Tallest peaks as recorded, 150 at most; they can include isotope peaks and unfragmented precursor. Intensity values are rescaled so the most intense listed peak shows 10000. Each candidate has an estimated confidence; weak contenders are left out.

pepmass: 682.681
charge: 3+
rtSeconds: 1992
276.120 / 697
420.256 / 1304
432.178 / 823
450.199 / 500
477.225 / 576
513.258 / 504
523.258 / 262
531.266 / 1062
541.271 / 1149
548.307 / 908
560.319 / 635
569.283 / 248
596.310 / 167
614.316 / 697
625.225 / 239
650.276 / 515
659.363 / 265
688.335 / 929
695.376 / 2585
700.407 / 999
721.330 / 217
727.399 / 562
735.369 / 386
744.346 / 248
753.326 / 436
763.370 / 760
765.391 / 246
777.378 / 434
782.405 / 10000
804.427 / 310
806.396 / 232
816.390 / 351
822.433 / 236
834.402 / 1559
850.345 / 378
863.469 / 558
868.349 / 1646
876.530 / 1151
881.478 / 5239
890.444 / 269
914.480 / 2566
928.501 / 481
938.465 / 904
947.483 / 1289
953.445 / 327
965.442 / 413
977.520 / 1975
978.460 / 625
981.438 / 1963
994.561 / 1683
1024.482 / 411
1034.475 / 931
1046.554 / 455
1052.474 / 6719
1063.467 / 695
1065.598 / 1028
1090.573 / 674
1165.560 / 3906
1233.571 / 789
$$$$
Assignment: SMGYGEKDLALVSFQSVSK
Est. probability: 99%
Mods: none; Elemental formula: C90H144N22O30S; Calculated mass: 2045.0139 Da; Explained intensity: 62%; Cleavages seen: 10 of 18; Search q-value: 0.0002; Measured neutral mass: 2045.021 Da; Order not fixed by the main ion series: S1-M2, G3-E6, Q15-K19
Assigned peaks: internal SFQS 450.199 | y5 548.307 | b6 625.225 | y6 695.376 | b7 753.326 | y7 782.405 | b8-H2O 850.345 | y8-H2O 863.469 | b8 868.349 | y8 881.478 | y17++ 914.480 | a9 953.445 | b9 981.438 | y9 994.561 | a10 1024.482 | b10-H2O 1034.475 | b10 1052.474 | y10 1065.598 | b11 1165.560

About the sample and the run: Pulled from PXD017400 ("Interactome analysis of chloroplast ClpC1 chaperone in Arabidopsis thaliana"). The sample is from Arabidopsis thaliana. Sample details: material: rosette leaf, StrepTactin affinity eluate. Enzyme used for proteolysis: trypsin. Instrument used: Q Exactive.